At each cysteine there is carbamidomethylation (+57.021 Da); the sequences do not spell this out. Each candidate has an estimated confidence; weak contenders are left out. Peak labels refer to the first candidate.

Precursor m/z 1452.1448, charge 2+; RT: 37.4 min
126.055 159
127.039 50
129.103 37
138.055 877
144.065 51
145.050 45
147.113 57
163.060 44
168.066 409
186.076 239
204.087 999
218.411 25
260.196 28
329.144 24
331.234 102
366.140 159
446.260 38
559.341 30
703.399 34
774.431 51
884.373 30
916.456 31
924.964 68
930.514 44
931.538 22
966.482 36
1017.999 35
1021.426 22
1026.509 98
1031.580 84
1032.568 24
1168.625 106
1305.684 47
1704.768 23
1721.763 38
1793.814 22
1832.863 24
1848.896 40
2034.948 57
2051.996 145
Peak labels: 129.103: y1-18, 138.055: ox HexNAc fragment, 144.065: ox HexNAc fragment, 147.113: y1, 168.066: ox HexNAc-2H2O, 186.076: ox HexNAc-H2O, 204.087: ox HexNAc, 260.196: y2, 329.144: b3, 331.234: y3, 366.140: ox HexHexNAc, 446.260: y4, 559.341: y5, 703.399: y7, 774.431: y8, 924.964: Y0^2, 930.514: y10, 1026.509: Y1^2, 1031.580: y11, 1168.625: y12, 1305.684: y13, 1848.896: Y0, 2051.996: Y1
Interpretation: DN(+1054.37)VTNHHTGVAGSLDAIK
Estimated confidence: good
Modifications: an N-glycan of composition HexNAc2Hex4 on N2

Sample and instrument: Conditions of this sample: material: conidial surface peptides (trypsin shaving); medium: potato dextrose agar. Cleaved with trypsin. Instrument used: Q Exactive HF.